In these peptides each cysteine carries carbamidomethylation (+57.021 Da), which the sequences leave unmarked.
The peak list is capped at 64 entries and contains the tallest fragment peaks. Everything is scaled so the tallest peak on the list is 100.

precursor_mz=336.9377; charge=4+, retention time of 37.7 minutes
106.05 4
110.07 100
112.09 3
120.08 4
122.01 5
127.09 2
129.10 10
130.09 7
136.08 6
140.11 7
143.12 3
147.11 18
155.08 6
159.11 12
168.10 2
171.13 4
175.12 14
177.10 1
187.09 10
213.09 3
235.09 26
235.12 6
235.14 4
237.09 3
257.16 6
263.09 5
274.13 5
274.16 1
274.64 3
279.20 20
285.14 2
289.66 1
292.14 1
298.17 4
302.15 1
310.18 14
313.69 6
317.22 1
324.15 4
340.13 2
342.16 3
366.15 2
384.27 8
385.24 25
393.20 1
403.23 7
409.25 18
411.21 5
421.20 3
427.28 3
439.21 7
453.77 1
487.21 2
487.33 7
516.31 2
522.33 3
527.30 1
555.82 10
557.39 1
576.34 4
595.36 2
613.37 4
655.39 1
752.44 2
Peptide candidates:
1) HPGFHPDLLRR, probability 0.99
PTMs: none
Share of listed intensity explained: 53%
Taxon: Homo sapiens
Observed mass: 1343.722 Da
Order taken from the database: P6-D7, L8-R10
Peak annotations:
106.05 4 none
110.07 100 imm(H)
112.09 3 imm(R-NH3)
120.08 4 imm(F)
122.01 5 none
127.09 2 int(PG-CO)
129.10 10 none
130.09 7 none
136.08 6 none
140.11 7 none
143.12 3 none
147.11 18 none
155.08 6 int(PG)
159.11 12 none
168.10 2 none
171.13 4 none
175.12 14 y1
177.10 1 none
187.09 10 none
213.09 3 int(PD)
235.09 26 none
235.12 6 b2
235.14 4 none
237.09 3 none
257.16 6 y6+++
263.09 5 none
274.13 5 b3-H2O
274.16 1 none
274.64 3 none
279.20 20 y4++
285.14 2 int(FH)
289.66 1 none
292.14 1 b3
298.17 4 none
302.15 1 int(PGF)
310.18 14 none
313.69 6 none
317.22 1 none
324.15 4 none
340.13 2 none
342.16 3 int(GFH)
366.15 2 none
384.27 8 none
385.24 25 y6++
393.20 1 none
403.23 7 y10+++
409.25 18 none
411.21 5 a4
421.20 3 b4-H2O
427.28 3 y3-NH3
439.21 7 b4
453.77 1 y7++
487.21 2 none
487.33 7 none
516.31 2 none
522.33 3 none
527.30 1 y8++
555.82 10 y9++
557.39 1 y4
576.34 4 none
595.36 2 int(PDLLR)
613.37 4 none
655.39 1 y5-NH3
752.44 2 y6-NH3

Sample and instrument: Sample origin: Homo sapiens. Sample conditions: treatment: SP1 motif DNA; method: label-free; reduction/alkylation: TCEP and MMTS. Enzyme: trypsin. Precursor fragmentation: HCD.